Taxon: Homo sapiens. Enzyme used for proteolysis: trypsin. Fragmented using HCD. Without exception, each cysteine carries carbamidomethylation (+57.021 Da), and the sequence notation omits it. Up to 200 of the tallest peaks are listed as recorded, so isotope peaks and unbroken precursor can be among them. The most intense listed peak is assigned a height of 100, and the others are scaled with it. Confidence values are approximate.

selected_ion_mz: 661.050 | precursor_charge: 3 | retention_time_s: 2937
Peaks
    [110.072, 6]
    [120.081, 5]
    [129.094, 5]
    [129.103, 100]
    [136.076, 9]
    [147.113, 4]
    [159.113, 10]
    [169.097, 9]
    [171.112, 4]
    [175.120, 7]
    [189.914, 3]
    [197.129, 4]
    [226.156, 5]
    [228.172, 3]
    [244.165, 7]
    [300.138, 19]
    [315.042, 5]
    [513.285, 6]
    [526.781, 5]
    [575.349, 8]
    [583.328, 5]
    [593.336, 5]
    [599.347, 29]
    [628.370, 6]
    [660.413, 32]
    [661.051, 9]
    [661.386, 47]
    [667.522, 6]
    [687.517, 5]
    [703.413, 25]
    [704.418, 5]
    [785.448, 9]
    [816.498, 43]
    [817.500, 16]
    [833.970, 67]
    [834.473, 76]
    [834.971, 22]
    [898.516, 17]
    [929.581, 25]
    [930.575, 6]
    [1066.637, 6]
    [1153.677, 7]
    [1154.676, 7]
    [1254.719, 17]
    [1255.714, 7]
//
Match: SVKPAMITSHLIQLSLSR
Reliability: 99%
Calculated monoisotopic mass: 1980.1190 Da; Share of listed intensity explained: 58%; Bonds covered: 10 of 17; Protein match: Ribonuclease P protein subunit p38 (RPP38, P78345); Taxon: Homo sapiens
Assignments: 175.120 y1 | 575.349 y5 | 703.413 y6 | 816.498 y7 | 929.581 y8 | 1066.637 y9 | 1153.677 y10 | 1254.719 y11 | 785.448 y14++ | 833.970 y15++ | 526.781 b10++ | 583.328 b11++ | 169.097 b2-H2O | 159.113 a2 | 661.051 p+++ | 226.156 internal KP | 228.172 internal VK | 300.138 internal PAM | 110.072 imm. H | 704.418 y6 M+1 | 817.500 y7 M+1 | 834.473 y15++ M+1 | 834.971 y15++ M+2 | 1154.676 y10 M+1 | 1255.714 y11 M+1